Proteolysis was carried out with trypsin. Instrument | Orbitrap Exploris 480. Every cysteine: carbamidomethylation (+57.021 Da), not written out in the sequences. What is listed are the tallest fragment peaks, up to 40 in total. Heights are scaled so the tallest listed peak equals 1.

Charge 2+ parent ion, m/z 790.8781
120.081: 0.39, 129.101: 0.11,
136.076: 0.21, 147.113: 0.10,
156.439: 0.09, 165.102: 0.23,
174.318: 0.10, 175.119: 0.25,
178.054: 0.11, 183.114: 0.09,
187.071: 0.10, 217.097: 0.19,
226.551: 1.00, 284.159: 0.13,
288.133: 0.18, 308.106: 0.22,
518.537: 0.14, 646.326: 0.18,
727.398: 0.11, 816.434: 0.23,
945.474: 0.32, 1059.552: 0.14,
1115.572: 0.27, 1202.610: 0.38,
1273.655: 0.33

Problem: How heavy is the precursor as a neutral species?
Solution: Take the m/z, subtract 1.00728, multiply what remains by 2, and you get 1579.742 Da.

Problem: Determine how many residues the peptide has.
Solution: It contains 15 residues.

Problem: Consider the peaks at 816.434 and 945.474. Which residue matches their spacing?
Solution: That is a gap of 129.040, so it matches glutamate (E) (residue mass 129.043).

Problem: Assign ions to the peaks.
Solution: {"120.08": "imm F", "175.12": "y1", "308.11": "b2", "646.33": "y6", "816.43": "y8", "945.47": "y9", "1115.57": "y11", "1202.61": "y12", "1273.66": "y13"}

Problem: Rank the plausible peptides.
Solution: FCASGLEAVNQAASR
Confidence in the match: 99%
Alternatives: none close

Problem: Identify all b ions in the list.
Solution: b2.

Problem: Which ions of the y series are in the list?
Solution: y1, y6, y8, y9, y11, y12 and y13.